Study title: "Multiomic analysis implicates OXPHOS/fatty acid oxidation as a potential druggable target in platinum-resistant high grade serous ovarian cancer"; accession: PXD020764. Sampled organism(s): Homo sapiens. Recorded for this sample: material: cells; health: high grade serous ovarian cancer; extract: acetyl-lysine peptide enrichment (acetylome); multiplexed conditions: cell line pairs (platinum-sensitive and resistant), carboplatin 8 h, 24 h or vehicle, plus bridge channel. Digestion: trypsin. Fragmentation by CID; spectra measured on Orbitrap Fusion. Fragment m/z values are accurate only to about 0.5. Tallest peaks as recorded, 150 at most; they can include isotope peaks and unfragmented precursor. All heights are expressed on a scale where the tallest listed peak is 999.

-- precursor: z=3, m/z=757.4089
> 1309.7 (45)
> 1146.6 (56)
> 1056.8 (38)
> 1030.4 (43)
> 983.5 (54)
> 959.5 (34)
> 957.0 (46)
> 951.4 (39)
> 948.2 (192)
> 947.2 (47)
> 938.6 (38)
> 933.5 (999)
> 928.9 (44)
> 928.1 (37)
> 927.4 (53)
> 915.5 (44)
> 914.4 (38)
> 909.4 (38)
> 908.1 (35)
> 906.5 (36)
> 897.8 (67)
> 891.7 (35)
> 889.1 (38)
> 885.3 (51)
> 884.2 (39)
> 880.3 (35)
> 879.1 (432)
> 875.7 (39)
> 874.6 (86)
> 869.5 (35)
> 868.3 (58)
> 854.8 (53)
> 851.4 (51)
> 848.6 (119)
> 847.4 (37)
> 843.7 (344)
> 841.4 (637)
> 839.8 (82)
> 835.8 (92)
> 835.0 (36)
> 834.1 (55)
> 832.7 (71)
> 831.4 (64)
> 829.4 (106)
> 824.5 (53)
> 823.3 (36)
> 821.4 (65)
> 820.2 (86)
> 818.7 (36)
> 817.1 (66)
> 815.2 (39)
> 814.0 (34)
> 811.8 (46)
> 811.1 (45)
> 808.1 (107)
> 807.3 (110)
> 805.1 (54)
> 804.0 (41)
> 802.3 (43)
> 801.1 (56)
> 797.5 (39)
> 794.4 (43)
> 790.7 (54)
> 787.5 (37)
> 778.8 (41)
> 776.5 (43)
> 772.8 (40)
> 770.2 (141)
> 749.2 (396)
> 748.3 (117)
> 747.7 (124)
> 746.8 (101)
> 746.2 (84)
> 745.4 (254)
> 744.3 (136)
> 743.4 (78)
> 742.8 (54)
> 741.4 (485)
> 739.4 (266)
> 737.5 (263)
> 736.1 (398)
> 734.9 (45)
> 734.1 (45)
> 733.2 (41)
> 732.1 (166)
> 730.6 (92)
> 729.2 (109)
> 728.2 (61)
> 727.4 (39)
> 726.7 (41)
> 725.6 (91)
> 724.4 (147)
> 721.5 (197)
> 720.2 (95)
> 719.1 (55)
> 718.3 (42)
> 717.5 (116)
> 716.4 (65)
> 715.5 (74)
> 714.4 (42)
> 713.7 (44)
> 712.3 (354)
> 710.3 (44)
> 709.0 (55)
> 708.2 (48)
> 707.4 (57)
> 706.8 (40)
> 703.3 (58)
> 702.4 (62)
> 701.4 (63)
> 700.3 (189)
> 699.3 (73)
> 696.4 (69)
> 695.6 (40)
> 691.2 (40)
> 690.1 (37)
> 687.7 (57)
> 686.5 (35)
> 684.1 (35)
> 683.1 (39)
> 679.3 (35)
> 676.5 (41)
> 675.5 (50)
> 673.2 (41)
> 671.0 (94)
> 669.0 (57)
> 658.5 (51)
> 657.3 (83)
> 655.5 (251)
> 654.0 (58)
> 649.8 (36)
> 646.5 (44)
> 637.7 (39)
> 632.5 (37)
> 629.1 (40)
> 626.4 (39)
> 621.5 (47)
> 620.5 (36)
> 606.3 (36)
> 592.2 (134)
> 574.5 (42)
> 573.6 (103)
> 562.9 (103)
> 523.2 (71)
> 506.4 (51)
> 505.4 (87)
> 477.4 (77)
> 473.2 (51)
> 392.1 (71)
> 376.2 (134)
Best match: (tmt)-YGK(ac)SLYYYIQQDTK(tmt) (confident, 99%)
Elemental formula: C101[13C]8H162N20[15N]2O30
Calculated mass: 2269.2036 Da
Bonds covered: 9 of 13
Residues the ladder does not order: Y1-S4, L5-Y6
Ion assignments:
m/z 376.2: y1+
m/z 477.4: y2+
m/z 592.2: y3+
m/z 720.2: y4+
m/z 848.6: y5+
m/z 562.9: y7++
m/z 707.4: b4+
m/z 983.5: b6+
m/z 1146.6: b7+
m/z 573.6: b7++
m/z 655.5: b8++
m/z 712.3: b9++
m/z 839.8: b11++
m/z 948.2: b13++